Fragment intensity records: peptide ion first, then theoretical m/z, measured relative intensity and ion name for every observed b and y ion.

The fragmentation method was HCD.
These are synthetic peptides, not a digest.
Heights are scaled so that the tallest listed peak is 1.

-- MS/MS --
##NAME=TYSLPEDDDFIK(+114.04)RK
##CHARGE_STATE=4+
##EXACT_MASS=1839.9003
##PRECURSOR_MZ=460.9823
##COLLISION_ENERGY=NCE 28
688.844;0.280 = y10++
658.436;0.070 = y4
640.318;0.440 = y9++
575.796;1.000 = y8++
562.287;0.080 = b5
545.352;0.150 = y3
518.283;0.420 = y7++
465.234;0.120 = b4
459.565;0.480 = y10+++
403.256;0.210 = y5++
352.150;0.310 = b3
265.118;0.250 = b2
147.113;0.210 = y1

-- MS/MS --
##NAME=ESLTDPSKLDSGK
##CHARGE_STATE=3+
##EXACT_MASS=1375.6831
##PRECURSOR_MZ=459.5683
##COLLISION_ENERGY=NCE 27
946.484;0.020 = y9
831.457;0.110 = y8
734.404;0.050 = y7
647.372;0.030 = y6
624.328;0.060 = y12++
580.812;0.180 = y11++
524.269;0.580 = y10++
519.277;0.060 = y5
473.746;0.330 = y9++
416.232;1.000 = y8++
406.193;0.040 = y4
367.706;0.020 = y7++
330.166;0.020 = b3
291.166;0.100 = y3
217.082;0.080 = b2
204.134;0.010 = y2
147.113;0.020 = y1

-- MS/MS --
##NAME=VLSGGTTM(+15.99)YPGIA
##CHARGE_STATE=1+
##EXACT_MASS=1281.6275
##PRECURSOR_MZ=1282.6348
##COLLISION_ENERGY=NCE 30
1193.587;0.060 = b12
1080.503;0.080 = b11
926.429;0.330 = y9
763.365;0.410 = b8
667.312;0.060 = y6
616.330;0.120 = b7
520.277;0.580 = y5
515.282;0.080 = b6
414.235;0.050 = b5
357.213;1.000 = y4
260.160;0.020 = y3
213.160;0.030 = b2
203.139;0.060 = y2

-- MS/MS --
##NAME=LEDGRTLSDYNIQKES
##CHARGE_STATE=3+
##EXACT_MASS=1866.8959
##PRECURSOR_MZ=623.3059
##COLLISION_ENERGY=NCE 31
1377.664;0.063 = b12
1297.627;0.032 = y11
1264.580;0.484 = b11
1196.579;0.063 = y10
1150.537;0.232 = b10
1083.495;0.758 = y9
996.463;0.074 = y8
881.934;0.421 = b15++
881.436;0.137 = y7
877.913;0.537 = y15++
872.447;0.126 = b8
817.413;0.032 = b14++
813.392;1.000 = y14++
785.415;0.221 = b7
755.878;0.221 = y13++
718.373;0.400 = y6
689.336;0.074 = b12++
672.331;0.200 = b6
649.317;0.074 = y11++
632.794;0.211 = b11++
604.330;0.484 = y5
598.793;0.042 = y10++
575.772;0.074 = b10++
571.283;0.063 = b5
494.241;0.295 = b9++
491.246;0.642 = y4
441.222;0.021 = y7++
436.727;0.032 = b8++
415.182;0.032 = b4
393.211;0.021 = b7++
363.187;0.937 = y3
359.690;0.168 = y6++
358.161;0.179 = b3
336.669;0.032 = b6++
302.669;0.074 = y5++
286.145;0.032 = b5++
243.134;0.905 = b2
235.092;0.832 = y2
106.050;0.158 = y1

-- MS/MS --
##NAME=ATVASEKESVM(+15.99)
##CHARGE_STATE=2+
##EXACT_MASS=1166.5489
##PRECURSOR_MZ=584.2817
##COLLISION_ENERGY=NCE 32
1002.510;0.036 = b10
995.471;0.190 = y9
903.442;0.095 = b9
896.403;0.821 = y8
825.366;0.774 = y7
816.410;0.060 = b8
738.334;0.179 = y6
687.367;0.012 = b7
609.291;0.226 = y5
559.272;0.024 = b6
498.239;0.024 = y9++
481.196;0.060 = y4
448.705;0.012 = y8++
430.230;0.024 = b5
413.187;0.012 = y7++
352.154;0.048 = y3
343.198;0.131 = b4
272.160;0.214 = b3
265.122;0.143 = y2
173.092;0.476 = b2
166.053;1.000 = y1

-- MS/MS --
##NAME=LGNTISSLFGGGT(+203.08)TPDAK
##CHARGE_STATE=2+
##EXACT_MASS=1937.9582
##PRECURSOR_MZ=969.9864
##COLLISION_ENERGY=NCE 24
1440.685;0.600 = y13
1353.653;0.290 = y12
1153.537;0.580 = y10
1006.469;0.490 = y9
949.447;0.130 = y8
933.504;0.340 = b9
892.426;0.110 = y7
786.436;0.340 = b8
586.320;0.080 = b6
531.277;0.140 = y5
499.287;0.470 = b5
430.230;1.000 = y4
386.203;0.360 = b4
218.150;0.310 = y2